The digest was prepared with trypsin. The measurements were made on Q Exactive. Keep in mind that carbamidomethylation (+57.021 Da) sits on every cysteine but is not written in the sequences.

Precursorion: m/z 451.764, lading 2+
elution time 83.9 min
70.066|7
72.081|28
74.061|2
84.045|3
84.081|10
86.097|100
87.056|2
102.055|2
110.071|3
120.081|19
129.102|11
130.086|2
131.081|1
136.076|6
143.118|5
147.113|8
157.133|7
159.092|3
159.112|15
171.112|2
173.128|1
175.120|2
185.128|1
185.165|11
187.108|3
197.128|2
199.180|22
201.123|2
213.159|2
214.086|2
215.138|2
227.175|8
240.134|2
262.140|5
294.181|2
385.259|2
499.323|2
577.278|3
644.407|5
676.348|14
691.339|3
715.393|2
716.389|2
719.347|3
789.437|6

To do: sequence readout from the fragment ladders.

The neutral mass of the precursor (m/z 451.764, 2+) is 901.513 Da.

Take water plus a proton (19.018) as the start and read the y series from the C-terminus:
y1 147.113: +128.095 = K
y2 262.140: +115.027 = D
y(n) 577.278: +315.138 = a gap, perhaps E + W
y(n) 676.348: +99.070 = V
y(n) 789.437: +113.089 = L/I
From the final y ion to the full peptide (MH+): 113.08 = L/I

These singly charged ions give only part of the sequence: LLV<315.138>DK. Read L as L or I.

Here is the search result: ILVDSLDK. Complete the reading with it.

315.138: DSL, 315.143 by calculation
Calculated mass 901.512 Da; observed 901.513 Da.

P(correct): 98%
Peak assignments:
72.08: imm(V)
84.08: imm(K-17)
86.10: imm(L/I)
129.10: y1-18
130.09: y1-17
147.11: y1
173.13: internal-SL-28
185.17: internal-LV-28
199.18: a2
201.12: internal-SL
213.16: internal-LV
227.18: b2
262.14: y2
577.28: y5
676.35: y6
789.44: y7